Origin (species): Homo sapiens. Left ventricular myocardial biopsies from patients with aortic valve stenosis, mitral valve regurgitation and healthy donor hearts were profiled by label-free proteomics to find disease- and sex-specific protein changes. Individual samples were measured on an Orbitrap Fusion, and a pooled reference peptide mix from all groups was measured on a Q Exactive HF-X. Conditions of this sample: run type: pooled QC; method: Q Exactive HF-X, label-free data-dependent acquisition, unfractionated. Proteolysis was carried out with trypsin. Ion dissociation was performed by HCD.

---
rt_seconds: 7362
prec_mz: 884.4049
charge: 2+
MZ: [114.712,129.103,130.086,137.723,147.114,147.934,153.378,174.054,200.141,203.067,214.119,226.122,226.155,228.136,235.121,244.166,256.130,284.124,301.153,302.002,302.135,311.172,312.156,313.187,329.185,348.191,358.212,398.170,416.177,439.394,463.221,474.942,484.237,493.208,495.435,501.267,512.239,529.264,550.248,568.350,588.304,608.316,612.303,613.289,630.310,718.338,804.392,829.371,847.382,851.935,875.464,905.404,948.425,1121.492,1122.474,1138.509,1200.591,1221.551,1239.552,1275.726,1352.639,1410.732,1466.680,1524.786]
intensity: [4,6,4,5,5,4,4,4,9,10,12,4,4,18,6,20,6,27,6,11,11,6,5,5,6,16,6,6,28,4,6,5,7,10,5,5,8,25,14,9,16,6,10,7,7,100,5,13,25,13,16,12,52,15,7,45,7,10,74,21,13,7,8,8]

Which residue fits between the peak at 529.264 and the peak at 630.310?
The gap amounts to 101.046; the matching residue is threonine (T) at residue mass 101.048.

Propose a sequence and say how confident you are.
DSVNLTW[Trp->Kynurenin]TEPASDGGSK
Conf.: 0.90

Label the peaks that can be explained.
y1 at 147.114, y4 at 348.191, y5 at 463.221, y6 at 550.248, y8 at 718.338, y9 at 847.382, y10 at 948.425, y11 at 1138.509, y12 at 1239.552, y13 at 1352.639, y14 at 1466.680, b2 at 203.067, b3 at 302.135, b4 at 416.177, b5 at 529.264, b6 at 630.310, y1-H2O at 129.103, y1-NH3 at 130.086, y9-H2O at 829.371, y11-NH3 at 1121.492, y12-H2O at 1221.551, b3-H2O at 284.124, b4-H2O at 398.170, b5-NH3 at 512.239, b6-H2O at 612.303, b6-NH3 at 613.289, a5 at 501.267, NL-CO internal at 200.141, VN internal at 214.119, NL internal at 228.136, PAS internal at 256.130, SVN internal at 301.153, NLT-H2O internal at 311.172, NLT internal at 329.185

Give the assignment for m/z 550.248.
m/z 550.248, ion y6, the last 6 residues (SDGGSK), charge 1+.

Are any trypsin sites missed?
No.

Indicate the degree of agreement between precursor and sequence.
The calculated m/z comes out at 884.4052, for an error of -0.4 ppm.